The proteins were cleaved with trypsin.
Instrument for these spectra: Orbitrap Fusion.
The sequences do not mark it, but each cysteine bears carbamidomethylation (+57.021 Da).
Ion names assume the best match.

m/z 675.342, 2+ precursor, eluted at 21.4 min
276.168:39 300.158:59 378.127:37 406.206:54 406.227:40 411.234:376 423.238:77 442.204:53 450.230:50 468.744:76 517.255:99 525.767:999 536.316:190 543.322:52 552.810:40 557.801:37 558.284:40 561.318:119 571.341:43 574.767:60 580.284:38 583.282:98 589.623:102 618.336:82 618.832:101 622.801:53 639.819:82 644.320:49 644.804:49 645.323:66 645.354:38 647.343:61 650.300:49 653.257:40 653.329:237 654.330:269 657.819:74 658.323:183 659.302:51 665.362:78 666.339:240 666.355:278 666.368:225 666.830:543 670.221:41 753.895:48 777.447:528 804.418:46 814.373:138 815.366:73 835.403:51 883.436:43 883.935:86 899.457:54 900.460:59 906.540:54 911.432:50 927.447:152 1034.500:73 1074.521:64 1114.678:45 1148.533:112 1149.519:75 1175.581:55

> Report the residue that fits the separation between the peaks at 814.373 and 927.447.
The observed gap, 113.074, agrees with the residue mass of leucine or isoleucine (L/I), 113.084.

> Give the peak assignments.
{"276.17": "y2", "300.16": "b3", "406.21": "y3-NH3", "411.23": "y6²⁺", "423.24": "y3", "468.74": "y7²⁺", "517.26": "y8-NH3²⁺", "525.77": "y8²⁺", "536.32": "y4", "574.77": "y9-NH3²⁺", "583.28": "y9²⁺", "639.82": "y10²⁺", "647.34": "y5-H2O", "665.36": "y5", "666.34": "p-H2O²⁺", "666.83": "p-NH3²⁺", "814.37": "b7", "899.46": "a8", "900.46": "a8+i", "927.45": "b8", "1074.52": "b9", "1148.53": "y9-NH3", "1175.58": "b10"}

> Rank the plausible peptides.
ALDNDREIFTR, almost certain, 99%

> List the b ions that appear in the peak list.
b3, b7, b8, b9 and b10.